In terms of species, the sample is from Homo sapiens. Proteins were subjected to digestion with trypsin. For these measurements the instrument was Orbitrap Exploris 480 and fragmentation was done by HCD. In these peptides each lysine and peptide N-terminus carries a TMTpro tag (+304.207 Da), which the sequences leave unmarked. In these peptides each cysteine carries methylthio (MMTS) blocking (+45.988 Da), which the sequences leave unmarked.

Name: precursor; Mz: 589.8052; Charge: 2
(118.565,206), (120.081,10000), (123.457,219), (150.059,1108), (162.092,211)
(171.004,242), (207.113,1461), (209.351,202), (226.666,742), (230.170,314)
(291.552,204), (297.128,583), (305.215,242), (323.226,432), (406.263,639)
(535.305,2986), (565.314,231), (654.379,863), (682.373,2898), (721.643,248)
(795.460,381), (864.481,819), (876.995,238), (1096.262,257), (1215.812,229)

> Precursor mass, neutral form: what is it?
Neutral mass = 2 × (m/z − 1.00728) = 1177.596 Da.

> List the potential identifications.
1) TEFLSFM - 99%

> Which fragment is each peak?
imm(F) (120.081) | y1 (150.059) | y2 (297.128) | cleaved tag (305.215) | b1 (406.263) | b2 (535.305) | a3 (654.379) | b3 (682.373) | b4 (795.460) | b5-H2O (864.481)

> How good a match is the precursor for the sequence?
m/z calculated: 589.8080. Resulting error: -4.7 ppm.

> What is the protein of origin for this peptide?
Protein S100-A11 (S100A11, P31949), residues 37 to 43.

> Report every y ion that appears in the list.
y1 and y2.

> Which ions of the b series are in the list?
b1, b2, b3 and b4.